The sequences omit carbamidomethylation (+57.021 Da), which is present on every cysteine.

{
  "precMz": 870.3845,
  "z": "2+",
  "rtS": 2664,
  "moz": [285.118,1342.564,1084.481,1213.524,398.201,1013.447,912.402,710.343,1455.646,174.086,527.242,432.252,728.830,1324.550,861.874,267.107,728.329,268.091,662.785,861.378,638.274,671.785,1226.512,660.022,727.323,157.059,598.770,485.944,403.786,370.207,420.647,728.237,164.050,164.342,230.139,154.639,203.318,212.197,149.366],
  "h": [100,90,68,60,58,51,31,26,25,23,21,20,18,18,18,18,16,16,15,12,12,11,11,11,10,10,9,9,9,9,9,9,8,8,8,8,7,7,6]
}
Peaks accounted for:
157.059	b1
267.107	b2-H2O
268.091	b2-NH3
285.118	b2
370.207	a3
398.201	b3
432.252	y3
527.242	b4
638.274	b5-H2O
662.785	y11-H2O++
671.785	y11++
710.343	y5
727.323	b6
728.329	y12++
728.830	y12++ M+1
861.378	p-H2O++
861.874	p-NH3++
912.402	y7
1013.447	y8
1084.481	y9
1213.524	y10
1324.550	y11-H2O
1342.564	y11
1455.646	y12
Call: (fo)-QQIEEATSDYDREK
Confidence in the match: 0.90
Mods: formylation on the N-terminus
Molecular formula: C71H110N20O31
Calculated mass: 1738.7646 Da
Precursor error: -5.8 ppm
Intensity explained: 84%
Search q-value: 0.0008
Neutral mass: 1738.754 Da
Order not fixed by the main ion series: S8-D9, Y10-D11, R12-K14

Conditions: The protease used was trypsin. Fragmentation: HCD; instrument: Orbitrap Fusion Lumos.